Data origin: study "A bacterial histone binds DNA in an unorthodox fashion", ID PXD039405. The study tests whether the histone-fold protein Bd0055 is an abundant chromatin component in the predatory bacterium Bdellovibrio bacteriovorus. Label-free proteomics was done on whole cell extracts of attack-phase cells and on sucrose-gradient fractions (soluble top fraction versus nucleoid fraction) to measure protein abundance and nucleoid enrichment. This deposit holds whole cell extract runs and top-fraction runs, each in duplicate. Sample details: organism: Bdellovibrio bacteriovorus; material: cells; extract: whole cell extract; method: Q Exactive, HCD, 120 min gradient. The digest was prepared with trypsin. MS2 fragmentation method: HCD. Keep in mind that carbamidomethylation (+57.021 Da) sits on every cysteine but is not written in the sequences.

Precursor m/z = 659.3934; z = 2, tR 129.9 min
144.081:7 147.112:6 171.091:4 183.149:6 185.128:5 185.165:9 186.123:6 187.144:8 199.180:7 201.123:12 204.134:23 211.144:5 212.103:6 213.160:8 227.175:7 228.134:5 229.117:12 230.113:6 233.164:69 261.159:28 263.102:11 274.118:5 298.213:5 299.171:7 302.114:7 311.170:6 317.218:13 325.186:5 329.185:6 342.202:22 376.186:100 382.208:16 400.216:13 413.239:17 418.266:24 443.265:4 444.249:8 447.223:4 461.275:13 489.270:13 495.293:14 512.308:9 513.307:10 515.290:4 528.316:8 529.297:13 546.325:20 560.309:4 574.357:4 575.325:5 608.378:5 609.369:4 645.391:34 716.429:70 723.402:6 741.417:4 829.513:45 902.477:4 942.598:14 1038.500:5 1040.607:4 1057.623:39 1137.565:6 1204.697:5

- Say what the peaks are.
  147.112 y1 +K, 204.134 y2 +G, 317.218 y3 +I, 418.266 y4 +T, 546.325 y5 +Q, 645.391 y6 +V, 716.429 y7 +A, 829.513 y8 +L, 942.598 y9 +L, 1057.623 y10 +D, 1204.697 y11 +F, 261.159 b2 +LF, 376.186 b3 +D, 489.270 b4 +L, 186.123 y2-H2O, 528.316 y5-H2O, 529.297 y5-NH3, 233.164 a2, 461.275 a4, 185.128 int(LA), 199.180 int(LL-CO), 201.123 int(DL-CO), 212.103 int(QT-H2O), 227.175 int(LL), 228.134 int(VQ), 229.117 int(DL), 230.113 int(QT), 263.102 int(FD), 298.213 int(LLA), 299.171 int(AVQ), 342.202 int(DLL), 400.216 int(AVQT), 413.239 int(DLLA)

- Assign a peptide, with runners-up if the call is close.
  LFDLLAVQTIGK, 0.99